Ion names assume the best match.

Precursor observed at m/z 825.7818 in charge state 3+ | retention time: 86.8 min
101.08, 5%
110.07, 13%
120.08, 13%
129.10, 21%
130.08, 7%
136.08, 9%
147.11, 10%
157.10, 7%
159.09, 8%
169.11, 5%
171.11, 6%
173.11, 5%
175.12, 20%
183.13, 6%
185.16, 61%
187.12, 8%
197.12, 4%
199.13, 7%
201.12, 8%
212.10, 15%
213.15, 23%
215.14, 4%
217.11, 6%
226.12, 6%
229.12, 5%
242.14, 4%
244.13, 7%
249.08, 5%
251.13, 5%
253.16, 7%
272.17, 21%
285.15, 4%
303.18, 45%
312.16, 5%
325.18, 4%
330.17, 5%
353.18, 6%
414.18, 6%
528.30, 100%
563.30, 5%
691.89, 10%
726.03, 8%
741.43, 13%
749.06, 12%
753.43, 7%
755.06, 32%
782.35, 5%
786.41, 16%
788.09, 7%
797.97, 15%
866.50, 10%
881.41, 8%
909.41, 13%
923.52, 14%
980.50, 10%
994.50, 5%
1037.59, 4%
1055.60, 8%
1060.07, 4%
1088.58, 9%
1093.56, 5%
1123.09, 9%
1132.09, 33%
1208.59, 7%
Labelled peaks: H immonium (110.07) | y1 (175.12) | a2 (185.16) | int(DL) (229.12) | y3 (303.18) | y10 2+ (528.30) | y13 2+ (691.89) | y14 2+ (741.43) | y22 3+ (755.06) | y8 (786.41) | y23 3+ (788.09) | y15 2+ (797.97) | y16 2+ (866.50) | b9 (881.41) | y17 2+ (923.52) | b10 (994.50) | y10-H2O (1037.59) | y10 (1055.60) | y20 2+ (1060.07) | y21 2+ (1088.58) | b11 (1093.56) | y22-H2O 2+ (1123.09) | y22 2+ (1132.09)
Best candidate: LVSGGTDNHLVLVDLRPLGTDGAR
Confidence: very strong, 99%
Chemical formula: C106H179N33O35
Calculated monoisotopic mass: 2474.3241 Da
Precursor mass error: -0.2 ppm
Share of listed intensity explained: 57%
Cleavages seen: 13 of 23
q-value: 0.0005
Order not fixed by the main ion series: G5-D7, L12-D14, L15-R16, P17-D21, G22-A23

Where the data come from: The sample is from Solanum tuberosum. Sample conditions: material: tuber tissue. Enzyme: trypsin. Instrument used: Q Exactive.